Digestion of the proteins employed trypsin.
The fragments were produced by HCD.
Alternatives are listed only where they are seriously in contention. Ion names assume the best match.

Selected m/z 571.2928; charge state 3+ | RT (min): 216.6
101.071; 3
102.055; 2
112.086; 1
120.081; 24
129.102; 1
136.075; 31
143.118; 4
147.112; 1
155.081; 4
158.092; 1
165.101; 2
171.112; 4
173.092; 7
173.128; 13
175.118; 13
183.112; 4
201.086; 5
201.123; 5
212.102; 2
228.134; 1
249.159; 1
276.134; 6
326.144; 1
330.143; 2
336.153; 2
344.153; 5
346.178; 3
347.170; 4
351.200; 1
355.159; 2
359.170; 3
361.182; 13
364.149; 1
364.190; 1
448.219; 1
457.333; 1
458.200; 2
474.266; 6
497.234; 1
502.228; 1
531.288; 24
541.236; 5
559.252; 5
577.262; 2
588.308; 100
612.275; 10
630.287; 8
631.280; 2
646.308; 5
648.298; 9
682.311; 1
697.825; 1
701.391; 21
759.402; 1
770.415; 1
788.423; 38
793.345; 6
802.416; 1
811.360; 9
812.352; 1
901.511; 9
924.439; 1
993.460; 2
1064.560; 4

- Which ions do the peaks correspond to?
  175.118 y1 +R | 361.182 y3 +GE | 474.266 y4 +L | 531.288 y5 +G | 588.308 y6 +G | 701.391 y7 +L | 351.200 y7^2 | 788.423 y8 +S | 901.511 y9 +L | 201.086 b2 +EA | 577.262 b5 +FQT | 648.298 b6 +A | 811.360 b7 +Y | 924.439 b8 +L | 158.092 y1-17 | 344.153 y3-17 | 770.415 y8-18 | 330.143 b3-18 | 458.200 b4-18 | 559.252 b5-18 | 630.287 b6-18 | 793.345 b7-18 | 993.460 b9-18 | 102.055 a1 | 173.092 a2 | 143.118 internal LG-28 | 171.112 internal LG | 173.128 internal LS-28 | 183.112 internal LS-18 | 201.123 internal LS | 228.134 internal LGG | 276.134 internal FQ | 336.153 internal TAY | 347.170 internal AFQ | 448.219 internal AFQT | 101.071 imm(Q) | 112.086 imm(R-17) | 120.081 imm(F) | 136.075 imm(Y)

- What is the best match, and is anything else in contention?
    EAFQTAYLSLGGLGER (99%)

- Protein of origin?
  Potassium-transporting ATPase alpha chain 1 (ATP4A, P20648), residues 547 to 562.

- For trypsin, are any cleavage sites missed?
  None.

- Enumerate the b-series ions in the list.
  b2, b5, b6, b7 and b8.